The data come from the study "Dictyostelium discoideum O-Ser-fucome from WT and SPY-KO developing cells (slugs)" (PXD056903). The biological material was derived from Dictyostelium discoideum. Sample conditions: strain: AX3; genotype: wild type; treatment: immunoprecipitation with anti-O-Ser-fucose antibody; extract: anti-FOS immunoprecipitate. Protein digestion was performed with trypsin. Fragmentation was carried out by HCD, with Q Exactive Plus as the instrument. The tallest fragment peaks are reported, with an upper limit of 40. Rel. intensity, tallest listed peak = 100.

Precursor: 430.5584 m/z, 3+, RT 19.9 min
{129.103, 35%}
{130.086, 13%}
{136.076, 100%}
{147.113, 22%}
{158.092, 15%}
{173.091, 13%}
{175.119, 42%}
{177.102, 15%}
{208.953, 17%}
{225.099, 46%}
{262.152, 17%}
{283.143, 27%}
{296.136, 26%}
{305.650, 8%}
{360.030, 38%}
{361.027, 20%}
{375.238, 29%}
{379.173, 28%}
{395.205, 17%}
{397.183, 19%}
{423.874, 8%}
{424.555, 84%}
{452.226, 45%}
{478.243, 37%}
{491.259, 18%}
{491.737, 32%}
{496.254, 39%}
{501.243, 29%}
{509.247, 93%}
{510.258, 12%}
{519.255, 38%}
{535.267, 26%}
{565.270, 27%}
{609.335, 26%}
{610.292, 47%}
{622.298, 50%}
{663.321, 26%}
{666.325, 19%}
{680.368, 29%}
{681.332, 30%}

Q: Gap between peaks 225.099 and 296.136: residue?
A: The peaks are 71.037 apart, matching alanine (A) with residue mass 71.037.

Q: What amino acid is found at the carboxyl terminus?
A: Arginine, symbol R.

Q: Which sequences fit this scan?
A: {"SHATVIATGGYGR": "firm, 99%"}

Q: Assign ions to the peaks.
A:
136.076	imm. Y
158.092	y1-NH3
173.091	internal-AT
175.119	y1
225.099	b2
296.136	b3
305.650	y6++
379.173	b4-H2O
395.205	y3
397.183	b4
424.555	precursor-H2O+++
452.226	y4
478.243	b5-H2O
496.254	b5
509.247	y5
609.335	b6
610.292	y6
663.321	y7-H2O
680.368	b7
681.332	y7

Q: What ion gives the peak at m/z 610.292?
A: That peak, m/z 610.292, is y6: the last 6 residues (TGGYGR), charge 1+.

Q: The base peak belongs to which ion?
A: The ion imm. Y gives the peak at m/z 136.076; it corresponds to the immonium ion of tyrosine.